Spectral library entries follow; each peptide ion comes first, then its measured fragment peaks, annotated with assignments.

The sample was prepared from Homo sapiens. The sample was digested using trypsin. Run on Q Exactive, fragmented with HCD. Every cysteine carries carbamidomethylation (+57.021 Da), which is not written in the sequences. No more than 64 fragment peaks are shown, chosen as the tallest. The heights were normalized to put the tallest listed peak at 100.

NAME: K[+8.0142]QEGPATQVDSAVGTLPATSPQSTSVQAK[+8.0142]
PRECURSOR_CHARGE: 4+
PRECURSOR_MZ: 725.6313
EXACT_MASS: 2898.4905
101.071(35) [Q immonium]
115.086(17)
129.102(24)
136.075(12)
137.116(100) [y(1)-H2O]
141.102(30)
147.112(10)
155.127(21) [y(1)]
159.076(10)
169.097(51)
171.075(11)
185.164(16)
186.123(14)
195.075(10)
197.092(9)
200.138(11)
213.159(11)
214.118(41)
226.118(40) [internal-GPA]
226.164(15) [y(2)]
228.134(16) [internal-AVG]
230.113(16)
234.132(13)
240.133(18) [internal-SAV-H2O]
251.158(22)
252.133(33) [internal-PAT-H2O]
254.150(16)
256.092(11)
258.144(17) [internal-SAV]
270.144(25) [internal-PAT]
313.150(14) [internal-SPQ]
321.155(10)
329.180(11) [internal-TQV]
337.194(10) [y(3)-NH3]
339.165(19)
354.219(10) [y(3)]
357.176(18) [internal-PATS]
362.191(11)
380.199(30)
415.715(10) [b(8)-H2O^2]
468.744(10) [y(9)-NH3^2]
473.253(17)
477.259(39) [y(9)^2]
540.322(14) [y(5)]
566.275(11) [b(11)-H2O^2]
611.305(11)
619.326(17) [b(6)]
641.371(14) [y(6)]
646.337(14) [y(13)-H2O^2]
651.336(12) [b(13)-H2O^2]
655.342(26) [y(13)^2]
702.363(9) [b(7)-H2O]
720.382(22)
728.401(38) [y(7)]
793.362(12)
840.421(13)
848.433(25) [b(8)]
856.454(12) [y(8)]
945.498(24)
953.510(54) [y(9)]
1040.542(18) [y(10)]
1069.618(38)
1141.588(11) [y(11)]
1309.679(24) [y(13)]
Posterior probability: 0.99